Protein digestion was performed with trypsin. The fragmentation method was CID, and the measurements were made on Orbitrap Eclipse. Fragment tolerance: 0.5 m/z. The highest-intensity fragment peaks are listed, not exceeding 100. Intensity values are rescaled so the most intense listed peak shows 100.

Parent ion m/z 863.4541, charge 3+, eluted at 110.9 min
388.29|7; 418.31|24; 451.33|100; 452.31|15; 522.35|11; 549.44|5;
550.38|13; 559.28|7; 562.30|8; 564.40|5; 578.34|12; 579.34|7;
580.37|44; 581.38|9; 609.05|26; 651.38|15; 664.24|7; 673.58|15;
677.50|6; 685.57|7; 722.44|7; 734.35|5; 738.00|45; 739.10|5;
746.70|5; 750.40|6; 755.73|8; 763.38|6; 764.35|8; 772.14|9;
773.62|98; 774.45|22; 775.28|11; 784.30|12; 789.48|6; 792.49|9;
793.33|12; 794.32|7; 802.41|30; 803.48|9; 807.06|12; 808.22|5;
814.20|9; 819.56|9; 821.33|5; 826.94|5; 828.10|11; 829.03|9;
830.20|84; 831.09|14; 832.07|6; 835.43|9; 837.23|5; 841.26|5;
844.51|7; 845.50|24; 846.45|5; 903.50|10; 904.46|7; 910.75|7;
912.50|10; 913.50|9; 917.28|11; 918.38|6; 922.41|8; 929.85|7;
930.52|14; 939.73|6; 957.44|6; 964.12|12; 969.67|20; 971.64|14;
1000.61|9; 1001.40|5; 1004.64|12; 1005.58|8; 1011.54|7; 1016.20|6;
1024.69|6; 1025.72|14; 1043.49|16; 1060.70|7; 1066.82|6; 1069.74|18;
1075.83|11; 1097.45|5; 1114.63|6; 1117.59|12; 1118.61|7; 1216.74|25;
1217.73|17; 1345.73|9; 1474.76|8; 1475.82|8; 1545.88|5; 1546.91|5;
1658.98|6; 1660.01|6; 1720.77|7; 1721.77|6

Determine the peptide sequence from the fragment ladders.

The neutral mass is 2587.340 Da for the 3+ precursor at m/z 863.4541.

Series: y; read from: C-terminus; start: water plus a proton (19.018):
y1 451.33: +432.31 = K(+304.21)
y2 580.37: +129.04 = E
y3 651.38: +71.01 = A
y? 802.41: +151.03 = a stretch of undetermined residues
y? 930.52: +128.11 = Q
y? 1043.49: +112.97 = L/I
y? 1114.63: +71.14 = A
Delta mass, final y ion to intact peptide (MH+): 1473.72 = a stretch of undetermined residues

b series, N-terminal residue first, counted from a proton (1.007):
b1 418.31: +417.30 = L/I with the terminal +304.21
b2 578.34: +160.03 = C(+57.02)
b? 903.50: +325.16 = a stretch of undetermined residues
b? 1004.64: +101.14 = T
b? 1117.59: +112.95 = L/I
b? 1216.74: +99.15 = V
b? 1345.73: +128.99 = E
b? 1474.76: +129.03 = E
b? 1545.88: +71.12 = A
b? 1658.98: +113.10 = L/I

That gives [+304.2071]-LC[+57.0215]<325.16>TLVEEALQ<151.03>AEK[+304.2071]; these steps do not settle the rest. Each L may be isoleucine.

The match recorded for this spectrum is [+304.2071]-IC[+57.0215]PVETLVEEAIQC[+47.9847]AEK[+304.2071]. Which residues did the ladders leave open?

325.16 Da is PVE, whose residues add up to 325.164.
151.03 Da is C[+47.9847], whose residues add up to 150.994.
Its calculated mass is 2587.337 Da, and the precursor gives 2587.340.

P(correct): 90%
Fragment assignments: y1 +K[+304.2071] 451.33, y2 +E 580.37, y3 +A 651.38, y4 +C[+47.9847] 802.41, y5 +Q 930.52, y6 +I 1043.49, y6^2 522.35, y7 +A 1114.63, y11^2 793.33, y14^2 +VET 957.44, b1 +[+304.2071]-I 418.31, b2 +C[+57.0215] 578.34, b5 +PVE 903.50, b6 +T 1004.64, b7 +L 1117.59, b8 +V 1216.74, b8^2 609.05, b9 +E 1345.73, b9^2 673.58, b10 +E 1474.76, b10^2 738.00, b11 +A 1545.88, b11^2 773.62, b12 +I 1658.98, b12^2 830.20, b14^2 +QC[+47.9847] 969.67, b16^2 +AE 1069.74, y2-H2O 562.30, y5-H2O 912.50, a2 550.38, y1 isotope 452.31, y2 isotope 581.38, y4 isotope 803.48, b5 isotope 904.46, b6 isotope 1005.58, b7 isotope 1118.61, b8 isotope 1217.73, b10 isotope 1475.82, b11 isotope 1546.91, b12 isotope 1660.01